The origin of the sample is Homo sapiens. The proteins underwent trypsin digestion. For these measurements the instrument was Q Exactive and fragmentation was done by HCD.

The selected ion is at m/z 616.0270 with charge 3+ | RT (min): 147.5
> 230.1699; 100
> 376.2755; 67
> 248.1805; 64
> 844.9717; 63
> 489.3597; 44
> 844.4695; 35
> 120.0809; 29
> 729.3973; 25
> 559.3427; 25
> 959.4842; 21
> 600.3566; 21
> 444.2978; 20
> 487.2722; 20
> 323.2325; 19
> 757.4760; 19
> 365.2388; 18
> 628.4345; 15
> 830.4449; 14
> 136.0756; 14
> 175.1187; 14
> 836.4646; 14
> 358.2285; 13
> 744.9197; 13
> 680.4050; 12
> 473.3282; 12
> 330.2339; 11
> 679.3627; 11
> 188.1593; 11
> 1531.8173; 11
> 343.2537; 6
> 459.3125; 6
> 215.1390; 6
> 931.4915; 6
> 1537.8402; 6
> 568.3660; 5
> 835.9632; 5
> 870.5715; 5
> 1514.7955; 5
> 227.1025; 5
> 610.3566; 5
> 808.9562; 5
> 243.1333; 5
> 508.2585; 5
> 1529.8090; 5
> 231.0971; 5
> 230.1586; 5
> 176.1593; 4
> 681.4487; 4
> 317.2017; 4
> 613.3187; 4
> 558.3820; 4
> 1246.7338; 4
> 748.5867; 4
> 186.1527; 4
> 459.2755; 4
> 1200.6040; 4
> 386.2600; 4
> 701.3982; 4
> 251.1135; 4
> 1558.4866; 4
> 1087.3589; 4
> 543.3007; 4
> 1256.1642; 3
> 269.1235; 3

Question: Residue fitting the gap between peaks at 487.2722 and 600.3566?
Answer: For a gap of 113.0844, the match is leucine or isoleucine (L/I), with residue mass 113.0841.

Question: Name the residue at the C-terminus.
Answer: Lysine, written K.

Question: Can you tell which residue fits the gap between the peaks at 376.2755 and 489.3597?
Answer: A difference of 113.0842 is observed; it matches leucine or isoleucine (L/I), residue mass 113.0841.

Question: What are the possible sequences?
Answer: [+229.1629]-QELETELERLK[+229.1629]
Confidence: 99%

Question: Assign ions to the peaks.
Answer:
ion	m/z
y1 +K[+229.1629]	376.2755
y2 +L	489.3597
y3++ +R	323.2325
y5++ +LE	444.2978
y7++ +TE	559.3427
y9++ +LE	680.4050
y10++ +E	744.9197
b1 +[+229.1629]-Q	358.2285
b2 +E	487.2722
b3 +L	600.3566
b4 +E	729.3973
b5 +T	830.4449
b6 +E	959.4842
b9++ +LER	679.3627
y3-NH3	628.4345
y4-NH3	757.4760
a1	330.2339
a2	459.2755
a4	701.3982
a6	931.4915
p-NH3+++	610.3566
int. EL-CO	215.1390
int. ET	231.0971
int. EL	243.1333
cleaved tag	230.1699

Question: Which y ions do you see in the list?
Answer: y1, y2, y3, y5, y7, y9 and y10.

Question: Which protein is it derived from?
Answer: Golgin subfamily A member 5 (GOLGA5, Q8TBA6), residues 529 to 539.